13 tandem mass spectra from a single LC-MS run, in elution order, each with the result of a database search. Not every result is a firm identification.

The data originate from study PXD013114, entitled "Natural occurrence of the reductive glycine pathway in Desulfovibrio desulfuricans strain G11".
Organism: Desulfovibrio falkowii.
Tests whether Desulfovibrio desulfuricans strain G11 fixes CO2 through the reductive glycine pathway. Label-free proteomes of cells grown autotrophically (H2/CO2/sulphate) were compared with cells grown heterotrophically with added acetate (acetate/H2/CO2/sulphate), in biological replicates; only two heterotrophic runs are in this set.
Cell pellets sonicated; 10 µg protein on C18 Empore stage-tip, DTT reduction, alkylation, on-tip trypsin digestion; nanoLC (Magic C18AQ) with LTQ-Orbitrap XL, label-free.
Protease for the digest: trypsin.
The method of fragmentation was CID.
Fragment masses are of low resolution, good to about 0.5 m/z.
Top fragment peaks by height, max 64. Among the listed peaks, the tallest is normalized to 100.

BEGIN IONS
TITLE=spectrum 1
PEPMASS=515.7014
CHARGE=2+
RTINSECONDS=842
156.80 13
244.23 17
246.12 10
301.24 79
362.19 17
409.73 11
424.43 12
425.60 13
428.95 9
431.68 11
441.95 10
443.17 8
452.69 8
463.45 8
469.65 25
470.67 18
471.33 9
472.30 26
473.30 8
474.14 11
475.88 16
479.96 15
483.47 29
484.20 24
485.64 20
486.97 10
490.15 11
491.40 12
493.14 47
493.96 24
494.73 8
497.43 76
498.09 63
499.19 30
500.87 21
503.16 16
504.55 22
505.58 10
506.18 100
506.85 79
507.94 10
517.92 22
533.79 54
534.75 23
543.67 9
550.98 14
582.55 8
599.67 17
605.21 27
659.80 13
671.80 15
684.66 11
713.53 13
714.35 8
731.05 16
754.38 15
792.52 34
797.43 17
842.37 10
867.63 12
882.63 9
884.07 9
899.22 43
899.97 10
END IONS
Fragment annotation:
484.20 → y3 +YC[Propionamide]K
842.37 → y6 +END
899.22 → y7 +G
506.85 → p-18^2
Best hit: MGENDYC[Propionamide]K (fairly confident, 90%)
Modifications: propionamide on C7 | Bonds covered: 3 of 7 | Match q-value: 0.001 | From protein: Phosphoribosylformylglycinamidine synthase subunit PurL (purL, A0ABQ0E536) | Order taken from the database: E3-D5, Y6-K8

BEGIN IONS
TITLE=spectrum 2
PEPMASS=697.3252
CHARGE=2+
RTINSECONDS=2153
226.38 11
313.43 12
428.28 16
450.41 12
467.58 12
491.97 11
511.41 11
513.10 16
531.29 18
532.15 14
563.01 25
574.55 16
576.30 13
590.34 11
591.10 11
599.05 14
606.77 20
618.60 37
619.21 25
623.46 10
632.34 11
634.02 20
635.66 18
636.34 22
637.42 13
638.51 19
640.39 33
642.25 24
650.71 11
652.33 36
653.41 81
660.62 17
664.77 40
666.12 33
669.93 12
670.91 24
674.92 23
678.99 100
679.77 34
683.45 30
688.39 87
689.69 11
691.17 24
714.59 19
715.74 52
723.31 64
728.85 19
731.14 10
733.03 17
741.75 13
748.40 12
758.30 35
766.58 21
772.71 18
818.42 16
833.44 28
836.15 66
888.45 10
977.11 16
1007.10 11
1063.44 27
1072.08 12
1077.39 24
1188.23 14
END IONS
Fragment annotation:
636.34 → y5
723.31 → y6 +S
836.15 → y7 +L
1063.44 → y10 +GGI
640.39 → y12^2 +DT
758.30 → b8
619.21 → y5-17
688.39 → p-18^2
Best hit: NDTGGILSADQM[Oxidation]R (fairly confident, 95%)
Modifications: oxidation on M12 | Bonds covered: 5 of 12 | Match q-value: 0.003 | From protein: Phosphoglycerate dehydrogenase (Defa_25000, A0ABQ0EBJ3) | Order taken from the database: D2-T3, G4-I6, A9-R13

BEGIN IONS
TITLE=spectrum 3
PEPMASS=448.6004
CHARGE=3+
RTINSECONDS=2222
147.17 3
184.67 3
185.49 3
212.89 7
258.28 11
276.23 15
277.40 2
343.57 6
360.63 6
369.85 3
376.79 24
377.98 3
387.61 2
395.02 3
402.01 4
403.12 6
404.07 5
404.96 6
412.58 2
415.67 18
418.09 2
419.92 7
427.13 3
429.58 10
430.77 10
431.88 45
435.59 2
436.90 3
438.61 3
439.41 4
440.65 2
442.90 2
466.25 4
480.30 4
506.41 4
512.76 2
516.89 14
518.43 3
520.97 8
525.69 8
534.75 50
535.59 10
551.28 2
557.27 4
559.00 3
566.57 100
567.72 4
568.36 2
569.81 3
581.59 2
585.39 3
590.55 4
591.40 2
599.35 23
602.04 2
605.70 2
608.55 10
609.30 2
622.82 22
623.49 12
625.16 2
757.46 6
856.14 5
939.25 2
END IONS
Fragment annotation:
276.23 → y2 +EK
404.96 → y3 +E
516.89 → y8^2
566.57 → y9^2 +V
622.82 → y10^2 +L
415.67 → y10^3
212.89 → b2 +VL
939.25 → b8
534.75 → b9^2 +E
599.35 → b10^2 +E
Best hit: VLVKRLETEEK (confident, 99%)
Modifications: none | Bonds covered: 6 of 10 | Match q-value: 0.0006 | From protein: Co-chaperonin GroES (groES, A0ABQ0E6B4) | Order taken from the database: K4-T8

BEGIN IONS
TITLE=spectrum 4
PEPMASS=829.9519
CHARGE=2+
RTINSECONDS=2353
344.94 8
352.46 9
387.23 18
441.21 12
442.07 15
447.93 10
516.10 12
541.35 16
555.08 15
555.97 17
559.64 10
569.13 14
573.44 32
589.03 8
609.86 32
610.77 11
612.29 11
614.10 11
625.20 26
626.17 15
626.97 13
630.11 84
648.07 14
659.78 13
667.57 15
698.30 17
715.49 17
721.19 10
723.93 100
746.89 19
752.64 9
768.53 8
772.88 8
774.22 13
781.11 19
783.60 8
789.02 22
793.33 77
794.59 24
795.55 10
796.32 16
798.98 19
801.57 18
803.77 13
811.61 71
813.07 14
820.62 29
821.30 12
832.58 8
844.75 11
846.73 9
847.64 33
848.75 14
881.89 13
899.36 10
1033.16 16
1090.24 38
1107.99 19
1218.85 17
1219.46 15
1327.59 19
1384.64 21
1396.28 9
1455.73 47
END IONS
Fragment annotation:
847.64 → y9
1090.24 → y11 +EN
609.86 → y12^2 +K
667.57 → y13^2 +D
723.93 → y14^2 +I
441.21 → b4
569.13 → b5 +K
698.30 → b6 +E
1327.59 → b12
1384.64 → b13 +G
1455.73 → b14 +A
541.35 → a5
848.75 → y9 13C
Best hit: IVIDKENTTVVDGAGK (confident, 99%)
Modifications: none | Bonds covered: 9 of 15 | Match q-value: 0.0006 | From protein: Chaperonin GroEL (groL, A0ABQ0E6C8) | Order taken from the database: I1-V2, T8-D12, G15-K16

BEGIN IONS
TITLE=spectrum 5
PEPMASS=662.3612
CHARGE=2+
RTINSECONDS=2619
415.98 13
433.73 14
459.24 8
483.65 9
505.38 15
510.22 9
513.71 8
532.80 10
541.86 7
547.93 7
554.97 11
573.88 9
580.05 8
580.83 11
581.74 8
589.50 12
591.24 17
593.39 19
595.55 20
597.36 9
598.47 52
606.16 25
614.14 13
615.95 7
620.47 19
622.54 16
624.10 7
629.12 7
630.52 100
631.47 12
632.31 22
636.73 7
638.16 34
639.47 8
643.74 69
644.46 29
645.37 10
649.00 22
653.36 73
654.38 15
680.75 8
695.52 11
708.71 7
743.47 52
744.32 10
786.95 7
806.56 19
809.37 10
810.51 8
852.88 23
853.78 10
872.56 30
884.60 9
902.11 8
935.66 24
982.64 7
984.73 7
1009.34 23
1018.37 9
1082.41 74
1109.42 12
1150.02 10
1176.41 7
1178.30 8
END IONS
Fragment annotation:
743.47 → y7
872.56 → y8 +E
505.38 → y9^2 +H
554.97 → y10^2 +V
598.47 → y11^2 +S
809.37 → b7
589.50 → b11^2 or y11-18^2
653.36 → p-18^2
744.32 → y7 13C
Best hit: KSVHEPMPTGLK (confident, 99%)
Modifications: none | Bonds covered: 6 of 11 | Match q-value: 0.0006 | From protein: ATP synthase subunit alpha (atpA, A0ABQ0ECV4) | Order taken from the database: P6-M7, P8-K12

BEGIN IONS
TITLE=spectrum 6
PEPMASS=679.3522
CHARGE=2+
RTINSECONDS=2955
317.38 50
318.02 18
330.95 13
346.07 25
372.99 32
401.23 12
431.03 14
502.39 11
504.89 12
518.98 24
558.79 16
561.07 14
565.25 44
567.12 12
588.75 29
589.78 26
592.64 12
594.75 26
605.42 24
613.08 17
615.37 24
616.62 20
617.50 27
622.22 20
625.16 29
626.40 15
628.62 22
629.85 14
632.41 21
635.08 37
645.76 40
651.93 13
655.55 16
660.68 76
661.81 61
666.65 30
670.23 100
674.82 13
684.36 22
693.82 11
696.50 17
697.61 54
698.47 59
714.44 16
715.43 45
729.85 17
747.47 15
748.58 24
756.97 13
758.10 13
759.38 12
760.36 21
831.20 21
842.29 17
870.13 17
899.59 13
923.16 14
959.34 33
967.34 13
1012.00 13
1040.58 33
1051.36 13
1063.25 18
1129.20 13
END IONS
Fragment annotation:
318.02 → y3 +GNK
959.34 → y9
565.25 → y11^2 +VA
1040.58 → b10
670.23 → p-18^2
Best hit: VEVADVEQGIGNK (fairly confident, 95%)
Modifications: none | Bonds covered: 3 of 12 | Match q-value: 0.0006 | From protein: Cadherin domain-containing protein (Defa_25010, A0ABQ0EBK4) | Order taken from the database: V1-E2, V3-A4, D5-I10, G11-K13

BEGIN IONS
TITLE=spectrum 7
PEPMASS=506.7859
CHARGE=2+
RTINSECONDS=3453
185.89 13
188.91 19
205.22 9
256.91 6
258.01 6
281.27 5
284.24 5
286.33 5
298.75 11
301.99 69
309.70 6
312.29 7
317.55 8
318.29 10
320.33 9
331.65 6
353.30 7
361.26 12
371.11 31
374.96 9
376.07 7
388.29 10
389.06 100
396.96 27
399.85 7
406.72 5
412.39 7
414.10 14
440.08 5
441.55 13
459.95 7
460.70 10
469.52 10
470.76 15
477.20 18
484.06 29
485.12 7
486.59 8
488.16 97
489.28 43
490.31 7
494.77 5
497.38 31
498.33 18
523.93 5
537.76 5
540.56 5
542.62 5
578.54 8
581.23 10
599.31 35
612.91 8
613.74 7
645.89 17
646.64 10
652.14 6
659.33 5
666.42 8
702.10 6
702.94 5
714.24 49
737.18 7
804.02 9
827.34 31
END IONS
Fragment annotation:
389.06 → y3 +LEK
599.31 → y5 +PI
714.24 → y6 +D
827.34 → y7 +L
185.89 → b2 +AN
414.10 → b4 +LD
737.18 → b7 +PIL
371.11 → y3-18
581.23 → y5-18
396.96 → b4-17
497.38 → p-18^2
Best hit: ANLDPILEK (confident, 98%)
Modifications: none | Bonds covered: 5 of 8 | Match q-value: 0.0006 | From protein: Acetate--CoA ligase (acs, A0ABQ0E5F7) | Order taken from the database: A1-N2, P5-I6, E8-K9

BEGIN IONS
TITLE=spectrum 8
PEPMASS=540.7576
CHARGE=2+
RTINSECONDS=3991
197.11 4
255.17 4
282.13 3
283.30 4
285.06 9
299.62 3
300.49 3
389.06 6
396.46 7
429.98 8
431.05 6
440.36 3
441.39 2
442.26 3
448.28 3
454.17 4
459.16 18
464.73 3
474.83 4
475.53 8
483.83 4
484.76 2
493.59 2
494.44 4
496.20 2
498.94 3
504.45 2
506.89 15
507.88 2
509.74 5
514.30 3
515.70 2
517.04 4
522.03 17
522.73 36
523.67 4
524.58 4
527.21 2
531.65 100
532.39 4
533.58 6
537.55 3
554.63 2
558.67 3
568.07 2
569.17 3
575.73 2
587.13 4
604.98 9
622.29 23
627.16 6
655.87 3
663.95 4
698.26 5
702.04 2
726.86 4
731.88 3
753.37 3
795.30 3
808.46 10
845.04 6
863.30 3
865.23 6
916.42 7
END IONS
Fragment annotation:
622.29 → y6
808.46 → y7 +W
459.16 → b5
587.13 → b7 +GA
863.30 → b9 +EF
255.17 → b4-18
569.17 → b7-18
698.26 → b8-18
916.42 → b10-18
531.65 → p-18^2
Best hit: GGTGWGAEFAK (confident, 99%)
Modifications: none | Bonds covered: 4 of 10 | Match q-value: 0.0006 | From protein: Uncharacterized protein (Defa_01710, A0ABQ0E4M2) | Order taken from the database: G1-G4, G6-A7, E8-F9, A10-K11

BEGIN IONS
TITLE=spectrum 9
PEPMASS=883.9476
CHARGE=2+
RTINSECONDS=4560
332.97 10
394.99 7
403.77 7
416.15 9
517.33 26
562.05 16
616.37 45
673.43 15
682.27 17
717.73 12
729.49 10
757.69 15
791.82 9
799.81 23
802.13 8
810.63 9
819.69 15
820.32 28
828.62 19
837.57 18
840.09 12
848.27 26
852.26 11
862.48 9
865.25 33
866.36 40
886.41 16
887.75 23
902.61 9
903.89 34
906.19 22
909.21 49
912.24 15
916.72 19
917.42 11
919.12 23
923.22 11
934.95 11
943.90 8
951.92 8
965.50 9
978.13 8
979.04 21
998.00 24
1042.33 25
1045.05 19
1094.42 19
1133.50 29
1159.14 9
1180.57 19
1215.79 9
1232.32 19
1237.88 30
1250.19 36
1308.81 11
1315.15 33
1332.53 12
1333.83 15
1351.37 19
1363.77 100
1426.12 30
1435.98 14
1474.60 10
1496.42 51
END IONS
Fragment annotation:
416.15 → y4
517.33 → y5 +T
616.37 → y6 +V
729.49 → y7 +L
1094.42 → y10 +YTT
1363.77 → y13 +PAT
682.27 → y13^2
717.73 → y14^2 +A
332.97 → b3 +MNS
1133.50 → b11-18
673.43 → b7 or y13-18^2
Best hit: MNSAPATYTTLVTGPSR (fairly confident, 90%)
Modifications: none | Bonds covered: 7 of 16 | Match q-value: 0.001 | From protein: Lactate utilization protein (Defa_01980, A0ABQ0E4T8) | Order taken from the database: M1-S3, P5-T7, Y8-T10, G14-R17

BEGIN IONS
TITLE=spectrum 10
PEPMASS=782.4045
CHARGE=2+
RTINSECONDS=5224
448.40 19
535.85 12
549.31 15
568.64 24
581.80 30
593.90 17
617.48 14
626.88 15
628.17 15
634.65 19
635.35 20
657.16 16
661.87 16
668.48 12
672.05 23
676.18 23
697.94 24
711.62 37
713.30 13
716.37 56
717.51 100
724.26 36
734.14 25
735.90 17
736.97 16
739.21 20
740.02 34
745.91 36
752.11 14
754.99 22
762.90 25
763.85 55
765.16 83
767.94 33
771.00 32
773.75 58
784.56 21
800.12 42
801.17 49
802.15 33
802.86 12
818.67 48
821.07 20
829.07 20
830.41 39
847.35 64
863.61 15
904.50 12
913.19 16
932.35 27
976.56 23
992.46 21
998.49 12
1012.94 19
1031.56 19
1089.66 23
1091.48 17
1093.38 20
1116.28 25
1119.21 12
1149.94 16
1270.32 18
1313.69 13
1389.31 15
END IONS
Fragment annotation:
448.40 → y4
549.31 → y5 +T
717.51 → y7 +PA
830.41 → y8 +L
734.14 → b7
847.35 → b8 +L
716.37 → b7-18
773.75 → p-18^2
Best hit: VLSGDDFLPATATTR (fairly confident, 90%)
Modifications: none | Bonds covered: 4 of 14 | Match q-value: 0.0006 | From protein: Phosphoribosylaminoimidazolecarboxamide formyltransferase (Defa_28990, A0ABQ0ECV6) | Order taken from the database: V1-F7, P9-A10, A12-R15

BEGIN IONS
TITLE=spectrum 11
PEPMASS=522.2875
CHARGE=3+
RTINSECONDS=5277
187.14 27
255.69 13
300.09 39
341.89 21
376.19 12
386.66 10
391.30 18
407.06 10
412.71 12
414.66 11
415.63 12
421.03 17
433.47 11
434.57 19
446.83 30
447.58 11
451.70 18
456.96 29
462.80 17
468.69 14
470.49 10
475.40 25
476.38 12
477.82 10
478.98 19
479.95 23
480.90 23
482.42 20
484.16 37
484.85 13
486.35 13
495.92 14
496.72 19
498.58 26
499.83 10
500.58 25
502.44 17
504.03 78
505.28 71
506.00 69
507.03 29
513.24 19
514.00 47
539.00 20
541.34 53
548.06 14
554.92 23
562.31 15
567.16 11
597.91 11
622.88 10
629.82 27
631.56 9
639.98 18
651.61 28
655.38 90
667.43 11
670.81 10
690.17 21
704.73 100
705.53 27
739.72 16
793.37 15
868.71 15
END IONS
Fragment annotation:
506.00 → y10^2
541.34 → y11^2 +A
597.91 → y12^2 +I
655.38 → y13^2 +D
704.73 → y14^2 +V
484.16 → b5
Best hit: GVVDIAGGTAHIPVMK (fairly confident, 90%)
Modifications: none | Bonds covered: 5 of 15 | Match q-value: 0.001 | From protein: Phosphate-binding protein (Defa_17540, A0ABQ0E9G3) | Order taken from the database: G1-V2, G7-K16

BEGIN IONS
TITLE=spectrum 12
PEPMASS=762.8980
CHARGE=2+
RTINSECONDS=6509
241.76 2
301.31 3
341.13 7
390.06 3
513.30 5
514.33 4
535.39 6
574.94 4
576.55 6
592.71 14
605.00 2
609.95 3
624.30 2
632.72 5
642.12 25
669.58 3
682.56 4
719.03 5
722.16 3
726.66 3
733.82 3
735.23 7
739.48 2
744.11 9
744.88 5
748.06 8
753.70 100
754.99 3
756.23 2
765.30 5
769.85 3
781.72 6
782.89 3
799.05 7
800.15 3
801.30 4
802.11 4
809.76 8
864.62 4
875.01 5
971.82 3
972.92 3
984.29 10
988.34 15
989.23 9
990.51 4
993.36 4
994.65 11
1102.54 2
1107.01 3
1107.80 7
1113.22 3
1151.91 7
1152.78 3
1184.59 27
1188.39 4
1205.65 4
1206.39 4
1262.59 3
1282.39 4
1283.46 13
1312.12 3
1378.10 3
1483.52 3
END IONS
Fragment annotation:
1184.59 → y10
592.71 → y10^2
1283.46 → y11 +V
642.12 → y11^2
341.13 → b3 +QLV
1262.59 → b11-17
753.70 → p-18^2
Best hit: QLVPDPWQDISAR (tentative, 40%); alternatively QIMYNDFVIVGPK selected as M+1 (doubtful, 25%)
More than one sequence is compatible with the scan.

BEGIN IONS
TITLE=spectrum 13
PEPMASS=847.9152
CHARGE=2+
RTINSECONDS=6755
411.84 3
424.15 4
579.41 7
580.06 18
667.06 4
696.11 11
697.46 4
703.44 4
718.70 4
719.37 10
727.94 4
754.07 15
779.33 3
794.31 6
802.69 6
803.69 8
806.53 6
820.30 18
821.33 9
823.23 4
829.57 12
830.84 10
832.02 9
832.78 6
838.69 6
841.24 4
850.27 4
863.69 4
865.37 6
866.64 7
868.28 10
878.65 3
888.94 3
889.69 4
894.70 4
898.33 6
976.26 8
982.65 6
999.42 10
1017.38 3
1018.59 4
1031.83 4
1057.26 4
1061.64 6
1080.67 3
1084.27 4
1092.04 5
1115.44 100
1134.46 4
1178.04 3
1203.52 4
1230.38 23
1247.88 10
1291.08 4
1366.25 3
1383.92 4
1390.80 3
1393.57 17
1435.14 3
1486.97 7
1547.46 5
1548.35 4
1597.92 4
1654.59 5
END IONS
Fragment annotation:
719.37 → y6
1115.44 → y10
1230.38 → y11 +D
1393.57 → y12 +Y
754.07 → y13^2 +I
580.06 → b5
976.26 → b9
Best hit: GMIYDPEGINMDVLK (fairly confident, 90%)
Modifications: none | Bonds covered: 5 of 14 | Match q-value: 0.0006 | From protein: Glutamate dehydrogenase (gdhA, A0ABQ0E7J4) | Order taken from the database: G1-M2, P6-I9, N10-K15